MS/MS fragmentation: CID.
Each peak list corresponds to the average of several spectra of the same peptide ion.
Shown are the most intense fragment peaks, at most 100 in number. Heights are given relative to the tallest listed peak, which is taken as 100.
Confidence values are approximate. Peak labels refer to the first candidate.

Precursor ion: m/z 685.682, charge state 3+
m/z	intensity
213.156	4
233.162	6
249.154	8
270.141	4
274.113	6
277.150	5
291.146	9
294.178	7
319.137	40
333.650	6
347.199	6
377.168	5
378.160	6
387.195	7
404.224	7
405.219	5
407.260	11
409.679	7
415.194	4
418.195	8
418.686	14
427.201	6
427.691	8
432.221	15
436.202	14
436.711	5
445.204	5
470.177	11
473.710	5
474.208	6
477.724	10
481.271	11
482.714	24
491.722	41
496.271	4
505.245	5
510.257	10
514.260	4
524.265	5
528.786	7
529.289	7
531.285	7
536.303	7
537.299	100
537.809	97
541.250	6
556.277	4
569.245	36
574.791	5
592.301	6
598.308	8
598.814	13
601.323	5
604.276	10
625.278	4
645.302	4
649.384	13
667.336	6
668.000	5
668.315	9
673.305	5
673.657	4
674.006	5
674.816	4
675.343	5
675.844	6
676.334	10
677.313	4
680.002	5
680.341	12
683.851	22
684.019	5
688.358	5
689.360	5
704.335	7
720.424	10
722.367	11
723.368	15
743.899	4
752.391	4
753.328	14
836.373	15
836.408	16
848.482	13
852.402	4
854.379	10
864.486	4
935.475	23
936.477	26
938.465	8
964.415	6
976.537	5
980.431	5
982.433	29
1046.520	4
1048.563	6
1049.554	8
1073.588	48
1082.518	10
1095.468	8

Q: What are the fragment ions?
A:
  294.178 y2
  407.260 y3
  536.303 y4
  649.384 y5
  720.424 y6
  848.482 y7
  976.537 y8
  1073.588 y9
  537.299 y9²⁺
  601.323 y10²⁺
  743.899 y13²⁺
  935.475 y16²⁺
  470.177 b5
  569.245 b6
  333.650 b7²⁺
  753.328 b8
  377.168 b8²⁺
  854.379 b9
  427.691 b9²⁺
  982.433 b10
  491.722 b10²⁺
  604.276 b12²⁺
  277.150 y2-NH3
  528.786 y9-NH3²⁺
  505.245 b6-CH4SO
  836.373 b9-H2O
  418.686 b9-H2O²⁺
  964.415 b10-H2O
  482.714 b10-H2O²⁺
  541.250 a6
  680.002 precursor-NH3³⁺
  667.336 int PQQALE
  529.289 y9-NH3²⁺+i
  537.809 y9²⁺+i

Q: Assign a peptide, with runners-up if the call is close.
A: GAGHM[+15.9949]VPSTQPQQALELFK 0.99

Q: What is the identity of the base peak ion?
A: At m/z 537.299 the ion is y9²⁺, which denotes the last 9 residues (PQQALELFK), charge 2+.